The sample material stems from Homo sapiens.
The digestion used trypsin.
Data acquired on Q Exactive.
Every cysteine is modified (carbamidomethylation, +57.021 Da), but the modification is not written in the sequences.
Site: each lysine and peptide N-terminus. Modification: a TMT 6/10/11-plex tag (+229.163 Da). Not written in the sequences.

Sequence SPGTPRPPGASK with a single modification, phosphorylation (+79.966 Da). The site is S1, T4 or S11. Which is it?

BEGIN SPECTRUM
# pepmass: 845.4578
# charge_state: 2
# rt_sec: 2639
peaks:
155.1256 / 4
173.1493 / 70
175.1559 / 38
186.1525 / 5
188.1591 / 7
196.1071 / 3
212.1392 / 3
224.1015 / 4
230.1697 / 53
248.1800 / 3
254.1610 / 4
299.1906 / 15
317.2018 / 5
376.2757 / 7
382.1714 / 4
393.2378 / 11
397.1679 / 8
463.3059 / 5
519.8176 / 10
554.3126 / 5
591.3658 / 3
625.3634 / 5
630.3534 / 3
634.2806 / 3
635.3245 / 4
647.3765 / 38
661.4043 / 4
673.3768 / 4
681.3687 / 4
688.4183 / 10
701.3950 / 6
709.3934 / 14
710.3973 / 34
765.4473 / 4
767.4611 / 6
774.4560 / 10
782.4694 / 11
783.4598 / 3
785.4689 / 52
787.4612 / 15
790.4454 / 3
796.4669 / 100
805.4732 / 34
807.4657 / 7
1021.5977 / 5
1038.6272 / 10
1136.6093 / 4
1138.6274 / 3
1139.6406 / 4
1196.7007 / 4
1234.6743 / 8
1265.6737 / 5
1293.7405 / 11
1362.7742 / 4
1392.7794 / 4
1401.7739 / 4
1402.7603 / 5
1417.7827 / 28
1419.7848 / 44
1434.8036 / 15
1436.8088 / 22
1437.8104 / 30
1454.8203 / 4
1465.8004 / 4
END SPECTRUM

The ion evidence from b1 at 397.1679, y11++ at 647.3765 and y11 at 1293.7405 matches a modified S1 and not a modification on T4. Placement on S1 fits y11++ at 647.3765, y6 at 785.4689 and y11 at 1293.7405; placement on S11 does not. Result: site S1, S[+79.9663]PGTPRPPGASK.

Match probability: 0.99
Peak assignments:
- 230.17: tag ion
- 376.28: y1
- 393.24: y6++
- 397.17: b1
- 463.31: y2
- 519.82: y8++
- 554.31: b4-H3PO4
- 591.37: y4
- 634.28: b4-H2O
- 647.38: y11++
- 688.42: y5
- 767.46: y6-H2O
- 785.47: y6
- 796.47: precursor-H3PO4++
- 807.47: b6-H3PO4
- 1021.60: y8-NH3
- 1038.63: y8
- 1196.70: y10
- 1293.74: y11